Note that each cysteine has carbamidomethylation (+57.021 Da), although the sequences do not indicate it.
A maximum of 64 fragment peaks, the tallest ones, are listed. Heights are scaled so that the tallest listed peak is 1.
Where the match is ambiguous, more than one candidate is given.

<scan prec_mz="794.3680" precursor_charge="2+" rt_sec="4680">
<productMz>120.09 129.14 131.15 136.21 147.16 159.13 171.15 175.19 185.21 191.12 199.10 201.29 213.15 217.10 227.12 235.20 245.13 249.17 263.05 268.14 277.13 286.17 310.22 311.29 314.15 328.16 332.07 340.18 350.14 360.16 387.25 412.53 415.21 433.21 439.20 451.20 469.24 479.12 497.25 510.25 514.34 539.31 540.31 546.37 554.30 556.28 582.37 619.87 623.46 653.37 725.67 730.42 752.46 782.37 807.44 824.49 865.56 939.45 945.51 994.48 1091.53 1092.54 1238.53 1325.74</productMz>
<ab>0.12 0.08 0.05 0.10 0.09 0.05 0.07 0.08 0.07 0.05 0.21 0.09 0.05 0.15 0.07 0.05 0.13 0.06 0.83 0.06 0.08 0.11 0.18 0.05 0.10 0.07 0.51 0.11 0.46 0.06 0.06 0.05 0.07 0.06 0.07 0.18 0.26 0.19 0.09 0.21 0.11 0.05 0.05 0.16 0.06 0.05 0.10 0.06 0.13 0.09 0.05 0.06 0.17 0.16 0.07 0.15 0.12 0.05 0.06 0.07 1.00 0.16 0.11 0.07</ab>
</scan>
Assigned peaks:
mz,ion
147.16,y1 +K
310.22,y2 +Y
439.20,y3 +E
510.25,y4 +A
623.46,y5 +I
752.46,y6 +E
865.56,y7 +I
433.21,y7^2
994.48,y8 +E
1091.53,y9 +P
546.37,y9^2
1238.53,y10 +F
619.87,y10^2
1325.74,y11 +S
263.05,b2 +M(ox)D
350.14,b3 +S
497.25,b4 +F
129.14,y1-H2O
245.13,b2-H2O
332.07,b3-H2O
479.12,b4-H2O
235.20,a2
469.24,a4
136.21,imm Y
1092.54,y9 isotope
Proposed sequence: M(ox)DSFPEIEIAEYK, probability 99%
Modifications: oxidation on M1
Elemental formula: C71H106N14O25S
Monoisotopic mass: 1586.7174 Da
Error: +2.5 ppm
Cleavages seen: 11 of 12
Measured neutral mass: 1586.721 Da

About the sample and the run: Organism: Salmonella phage SPN3US. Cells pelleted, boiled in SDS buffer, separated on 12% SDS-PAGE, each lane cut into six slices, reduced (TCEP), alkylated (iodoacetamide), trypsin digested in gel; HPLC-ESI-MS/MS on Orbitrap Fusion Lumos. Conditions of this sample: material: cells; medium: M9CA medium with glucose. Protease used: trypsin. MS/MS acquired on Orbitrap Fusion Lumos. Fragment m/z values are accurate only to about 0.5.